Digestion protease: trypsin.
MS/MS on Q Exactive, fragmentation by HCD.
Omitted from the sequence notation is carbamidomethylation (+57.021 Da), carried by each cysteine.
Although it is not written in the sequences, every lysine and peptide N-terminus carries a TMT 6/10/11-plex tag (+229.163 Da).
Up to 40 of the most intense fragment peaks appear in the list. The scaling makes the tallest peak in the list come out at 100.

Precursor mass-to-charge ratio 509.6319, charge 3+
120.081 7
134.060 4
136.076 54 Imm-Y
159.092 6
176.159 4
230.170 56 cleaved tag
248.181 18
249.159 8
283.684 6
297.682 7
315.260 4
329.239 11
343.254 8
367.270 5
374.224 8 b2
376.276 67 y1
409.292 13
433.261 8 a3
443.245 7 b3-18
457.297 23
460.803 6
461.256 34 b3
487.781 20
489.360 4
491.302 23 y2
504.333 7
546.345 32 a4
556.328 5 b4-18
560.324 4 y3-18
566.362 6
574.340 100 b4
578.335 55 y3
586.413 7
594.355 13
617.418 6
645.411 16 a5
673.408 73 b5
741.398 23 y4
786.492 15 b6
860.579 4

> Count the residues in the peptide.
Residue count: 10.

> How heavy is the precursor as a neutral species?
It comes to 1525.874 Da, via (m/z − 1.00728) × 3.

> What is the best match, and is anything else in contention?
GSSLVLYSDK, 99%

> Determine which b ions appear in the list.
b2, b3, b4, b5 and b6.

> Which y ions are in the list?
y1, y2, y3 and y4.